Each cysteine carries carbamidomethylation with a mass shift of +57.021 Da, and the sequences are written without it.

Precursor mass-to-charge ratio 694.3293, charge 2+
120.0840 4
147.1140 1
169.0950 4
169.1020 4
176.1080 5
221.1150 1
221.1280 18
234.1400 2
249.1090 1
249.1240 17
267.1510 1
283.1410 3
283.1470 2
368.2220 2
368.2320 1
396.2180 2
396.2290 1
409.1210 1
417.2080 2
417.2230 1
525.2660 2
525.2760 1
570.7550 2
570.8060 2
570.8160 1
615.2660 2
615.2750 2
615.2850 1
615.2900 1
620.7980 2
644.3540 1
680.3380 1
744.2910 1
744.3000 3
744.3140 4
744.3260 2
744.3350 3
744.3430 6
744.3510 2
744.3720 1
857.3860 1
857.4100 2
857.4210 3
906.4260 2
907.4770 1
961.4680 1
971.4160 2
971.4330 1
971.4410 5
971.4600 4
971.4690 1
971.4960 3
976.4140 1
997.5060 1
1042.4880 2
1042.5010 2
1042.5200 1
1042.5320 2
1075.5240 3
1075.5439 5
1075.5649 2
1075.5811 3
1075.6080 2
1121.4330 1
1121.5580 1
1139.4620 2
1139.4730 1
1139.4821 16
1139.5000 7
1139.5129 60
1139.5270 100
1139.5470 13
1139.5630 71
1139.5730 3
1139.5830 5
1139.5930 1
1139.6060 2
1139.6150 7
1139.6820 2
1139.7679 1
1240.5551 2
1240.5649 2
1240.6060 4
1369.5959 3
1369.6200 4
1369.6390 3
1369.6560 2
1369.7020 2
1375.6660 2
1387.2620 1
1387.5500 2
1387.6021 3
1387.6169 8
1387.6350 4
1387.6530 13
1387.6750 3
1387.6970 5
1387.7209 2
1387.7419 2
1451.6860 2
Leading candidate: FTPANIESM(ox)FSK (prob. 90%)
Mods: oxidation on M9
Theoretical neutral mass: 1386.6490 Da
Precursor mass error: -3.5 ppm
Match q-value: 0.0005
Measured neutral mass: 1386.644 Da
What each peak is: a2 (221.1280), b2 (249.1240), y10 (1139.5470), p (1387.6530), y8 (971.4410), y10-CH4SO (1075.5439), y11 (1240.6060), y9 (1042.4880), y7 (857.4100), y6 (744.3260), y11^2+ (620.7980), b4 (417.2080), y1 (147.1140), y5 (615.2850)

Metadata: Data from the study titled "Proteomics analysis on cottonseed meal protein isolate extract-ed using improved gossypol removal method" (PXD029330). The material is from Gossypium hirsutum. The study developed an alkaline extraction with an acidified ethanol gossypol-removal step to make a cottonseed meal protein isolate fit for human food. Label-free shotgun proteomics compared the isolate before and after gossypol removal, with three biological replicates each. Digestibility fractions from an in vitro pepsin and trypsin/chymotrypsin assay were also profiled. Conditions of this sample: material: cottonseed meal protein isolate; treatment: gossypol removal (phosphoric acid in ethanol). Digestion of the proteins employed trypsin. The instrument in this experiment was TripleTOF 6600.